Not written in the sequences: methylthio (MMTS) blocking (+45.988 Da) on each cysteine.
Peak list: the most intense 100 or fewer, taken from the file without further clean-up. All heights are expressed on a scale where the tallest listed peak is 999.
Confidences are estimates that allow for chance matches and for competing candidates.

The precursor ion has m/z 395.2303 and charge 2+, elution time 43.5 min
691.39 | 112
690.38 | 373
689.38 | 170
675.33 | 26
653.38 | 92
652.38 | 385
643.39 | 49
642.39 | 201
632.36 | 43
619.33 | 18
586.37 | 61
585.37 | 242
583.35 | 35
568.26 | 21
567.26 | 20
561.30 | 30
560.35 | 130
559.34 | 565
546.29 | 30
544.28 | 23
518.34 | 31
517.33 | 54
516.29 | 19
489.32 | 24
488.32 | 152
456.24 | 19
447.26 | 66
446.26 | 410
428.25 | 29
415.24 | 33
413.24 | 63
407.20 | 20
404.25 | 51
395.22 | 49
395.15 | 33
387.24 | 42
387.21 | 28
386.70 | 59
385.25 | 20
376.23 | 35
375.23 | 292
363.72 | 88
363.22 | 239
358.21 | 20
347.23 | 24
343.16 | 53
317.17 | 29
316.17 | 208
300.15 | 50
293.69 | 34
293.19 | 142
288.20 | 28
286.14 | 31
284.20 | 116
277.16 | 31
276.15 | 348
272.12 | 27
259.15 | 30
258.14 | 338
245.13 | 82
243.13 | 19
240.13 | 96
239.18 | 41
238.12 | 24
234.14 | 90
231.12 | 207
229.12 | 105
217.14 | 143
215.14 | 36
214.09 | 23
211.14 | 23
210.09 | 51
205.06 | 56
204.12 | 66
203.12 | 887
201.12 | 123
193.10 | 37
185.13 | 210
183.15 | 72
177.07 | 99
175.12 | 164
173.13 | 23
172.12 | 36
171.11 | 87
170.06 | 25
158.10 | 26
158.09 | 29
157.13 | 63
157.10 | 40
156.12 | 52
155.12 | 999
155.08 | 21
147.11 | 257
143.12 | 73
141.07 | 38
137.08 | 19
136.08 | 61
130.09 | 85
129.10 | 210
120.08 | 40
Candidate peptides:
1) VMIAVEK - very strong
Elemental formula: C35H64N8O10S
Mass error: -0.7 ppm
Observed mass: 788.446 Da
Stretches of unproven order: none
Assigned peaks: y1-H2O (129.10) | y1-NH3 (130.09) | y1 (147.11) | a2 (203.12) | a2 iso1 (204.12) | b2 (231.12) | y2-H2O (258.14) | y2-H2O iso1 (259.15) | y2 (276.15) | y2 iso1 (277.16) | int(IAV) (284.20) | int(AVE) (300.15) | int(MIA) (316.17) | int(MIA) iso1 (317.17) | y3 (375.23) | a4 (387.24) | int(IAVE) (413.24) | b4 (415.24) | y4-H2O (428.25) | y4 (446.26) | y4 iso1 (447.26) | y5 (559.34) | y5 iso1 (560.35) | y6 (690.38) | y6 iso1 (691.39)

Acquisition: Sample source (organism): Marchantia polymorpha. Protein digestion was performed with trypsin. How were the spectra acquired? On Orbitrap Exploris 480, using HCD.